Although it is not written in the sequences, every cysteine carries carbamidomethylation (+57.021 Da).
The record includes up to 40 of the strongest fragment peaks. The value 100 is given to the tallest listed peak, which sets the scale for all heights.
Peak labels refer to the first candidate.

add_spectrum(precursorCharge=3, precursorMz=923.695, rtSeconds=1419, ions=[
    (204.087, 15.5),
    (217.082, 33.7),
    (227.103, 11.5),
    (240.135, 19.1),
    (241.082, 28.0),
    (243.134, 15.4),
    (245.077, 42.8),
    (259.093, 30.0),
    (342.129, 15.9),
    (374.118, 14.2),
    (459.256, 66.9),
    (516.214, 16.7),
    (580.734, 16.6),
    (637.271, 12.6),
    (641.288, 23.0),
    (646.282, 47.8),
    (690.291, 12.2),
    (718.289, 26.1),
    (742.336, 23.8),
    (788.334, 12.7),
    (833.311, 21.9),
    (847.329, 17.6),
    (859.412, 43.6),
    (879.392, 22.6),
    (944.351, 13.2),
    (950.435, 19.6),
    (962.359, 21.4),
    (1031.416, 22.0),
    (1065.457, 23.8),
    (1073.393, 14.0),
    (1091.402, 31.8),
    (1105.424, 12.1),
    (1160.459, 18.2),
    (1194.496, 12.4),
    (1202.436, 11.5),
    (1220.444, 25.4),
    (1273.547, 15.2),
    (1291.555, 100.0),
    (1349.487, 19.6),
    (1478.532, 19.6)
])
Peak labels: y6 at 641.288 | y7 +T at 742.336 | y8 +H at 879.392 | y9 +A at 950.435 | y10 +D at 1065.457 | y11 +E at 1194.496 | y12 +P at 1291.555 | y12^2 at 646.282 | b2 +DE at 245.077 | b3 +E at 374.118 | b6 +KTD at 718.289 | b7 +D at 833.311 | b8 +E at 962.359 | b9 +E at 1091.402 | b10 +E at 1220.444 | b11 +E at 1349.487 | b12 +E at 1478.532 | y2-H2O at 243.134 | y12-H2O at 1273.547 | y12-H2O^2 at 637.271 | b8-H2O at 944.351 | b9-H2O at 1073.393 | b10-H2O at 1202.436 | a2 at 217.082 | a6 at 690.291 | int EP at 227.103 | int EE-H2O at 241.082 | int EE at 259.093 | int PED at 342.129
Best match: DEEKTDDEEEEEPEDAHTHAGDEL, probability 99%
Modified residues: none | Chemical formula: C110H161N29O55 | Theoretical neutral mass: 2768.0693 Da | Backbone bonds with an ion: 15 of 23 | Measured neutral mass: 2768.063 Da | Order not fixed by the main ion series: D1-E2, K4-D6, H19-L24

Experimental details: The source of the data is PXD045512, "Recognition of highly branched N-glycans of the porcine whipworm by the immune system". This one is from Trichuris suis. SDS-PAGE band excised, reduced, alkylated, in-gel trypsin digestion; nano-LC on Acclaim PepMap C18 (25 cm) with acetonitrile/formic acid gradient; Q Exactive HF Orbitrap, positive mode, top-10 HCD data-dependent acquisition. Digestion of the proteins employed trypsin.